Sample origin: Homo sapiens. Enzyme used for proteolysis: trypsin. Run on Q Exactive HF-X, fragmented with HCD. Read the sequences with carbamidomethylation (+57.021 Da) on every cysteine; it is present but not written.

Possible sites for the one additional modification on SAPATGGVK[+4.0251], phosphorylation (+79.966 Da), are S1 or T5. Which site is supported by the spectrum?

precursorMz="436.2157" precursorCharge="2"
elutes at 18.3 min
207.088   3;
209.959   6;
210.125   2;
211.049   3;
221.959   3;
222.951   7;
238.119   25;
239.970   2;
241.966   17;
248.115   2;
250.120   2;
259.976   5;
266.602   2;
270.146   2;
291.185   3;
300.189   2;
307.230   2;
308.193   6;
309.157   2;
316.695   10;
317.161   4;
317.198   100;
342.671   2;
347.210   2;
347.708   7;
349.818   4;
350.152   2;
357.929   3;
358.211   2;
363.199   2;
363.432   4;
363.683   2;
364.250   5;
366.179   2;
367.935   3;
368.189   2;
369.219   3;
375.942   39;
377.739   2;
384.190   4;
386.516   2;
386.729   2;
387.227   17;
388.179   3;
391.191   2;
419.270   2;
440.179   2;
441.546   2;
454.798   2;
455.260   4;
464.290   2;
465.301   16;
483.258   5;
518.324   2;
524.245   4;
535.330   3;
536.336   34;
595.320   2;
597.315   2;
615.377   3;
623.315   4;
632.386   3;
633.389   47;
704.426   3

The site is S1, and the peptide is written S[+79.9663]APATGGVK[+4.0251]. It is S1, and not T5, that fits y7++ at 317.198, y6 at 536.336 and y7 at 633.389.

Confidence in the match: 99%
Annotated peaks:
y3: 307.230
y4: 364.250
y5: 465.301
y6: 536.336
y7: 633.389
y7++: 317.198
y8: 704.426
y6-H2O: 518.324
y7-H2O: 615.377
y7-H2O++: 308.193
b3-H3PO4: 238.119
b4-H3PO4: 309.157
b7-H3PO4: 524.245
b8-H3PO4: 623.315
a2: 211.049
precursor-H3PO4++: 387.227
int. PAT: 270.146
int. PATGG: 384.190
int. PATGGV: 483.258